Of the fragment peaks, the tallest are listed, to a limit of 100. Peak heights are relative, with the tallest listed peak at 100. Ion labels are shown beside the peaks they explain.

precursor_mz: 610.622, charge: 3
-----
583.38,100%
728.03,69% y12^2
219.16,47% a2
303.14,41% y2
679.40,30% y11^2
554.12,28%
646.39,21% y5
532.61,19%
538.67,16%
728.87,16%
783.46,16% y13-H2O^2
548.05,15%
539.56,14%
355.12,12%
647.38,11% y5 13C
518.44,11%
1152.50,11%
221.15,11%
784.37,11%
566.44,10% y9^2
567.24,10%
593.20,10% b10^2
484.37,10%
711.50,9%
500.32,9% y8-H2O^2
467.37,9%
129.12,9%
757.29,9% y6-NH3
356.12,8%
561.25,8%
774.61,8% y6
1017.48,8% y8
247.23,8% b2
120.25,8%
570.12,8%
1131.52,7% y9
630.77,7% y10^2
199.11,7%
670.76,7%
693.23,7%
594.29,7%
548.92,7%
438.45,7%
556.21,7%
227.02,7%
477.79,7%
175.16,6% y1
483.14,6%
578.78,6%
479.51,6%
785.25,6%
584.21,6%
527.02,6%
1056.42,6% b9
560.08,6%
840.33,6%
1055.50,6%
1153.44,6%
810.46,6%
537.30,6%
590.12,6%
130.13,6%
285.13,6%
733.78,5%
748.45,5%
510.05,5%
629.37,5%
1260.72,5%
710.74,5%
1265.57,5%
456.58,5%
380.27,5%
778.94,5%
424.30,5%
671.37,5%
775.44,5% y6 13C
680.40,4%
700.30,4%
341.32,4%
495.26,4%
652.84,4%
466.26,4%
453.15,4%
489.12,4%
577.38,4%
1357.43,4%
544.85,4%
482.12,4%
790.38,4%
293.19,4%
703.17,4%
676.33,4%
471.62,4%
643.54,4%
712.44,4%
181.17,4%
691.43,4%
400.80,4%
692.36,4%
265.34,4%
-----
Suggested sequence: FVEPPENNEKPMDQR (prob. 99%)
Matched intensity: 33%; Bonds covered: 10 of 14; Measured neutral mass: 1828.844 Da; Order not fixed by the main ion series: F1-V2, N8-E9, P11-D13

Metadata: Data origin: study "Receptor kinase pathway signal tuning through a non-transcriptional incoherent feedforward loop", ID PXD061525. The specimen is from Arabidopsis thaliana. The study asks how CLE45 peptide signalling through the receptor kinase BAM3 regulates its downstream effector MAKR5 in Arabidopsis vascular development. MAKR5-GFP was immunoprecipitated from wild-type or bam3-2 backgrounds after mock or CLE45 treatment in three experiments (roots, seedlings, VISUAL-assay cotyledons). Interactors and MAKR5 phosphorylation were analysed by LC-MS/MS. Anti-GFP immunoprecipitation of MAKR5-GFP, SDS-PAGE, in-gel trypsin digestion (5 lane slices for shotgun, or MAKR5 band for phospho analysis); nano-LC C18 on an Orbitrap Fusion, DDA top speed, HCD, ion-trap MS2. Recorded for this sample: treatment: CLE45 peptide; material: roots; dose: 20 nM; time: 3 h treatment; extract: anti-GFP immunoprecipitate, gel lane 15-250 kDa. Protein digestion was performed with trypsin. Data were collected on Orbitrap Fusion. Fragment masses are of low resolution, good to about 0.5 m/z.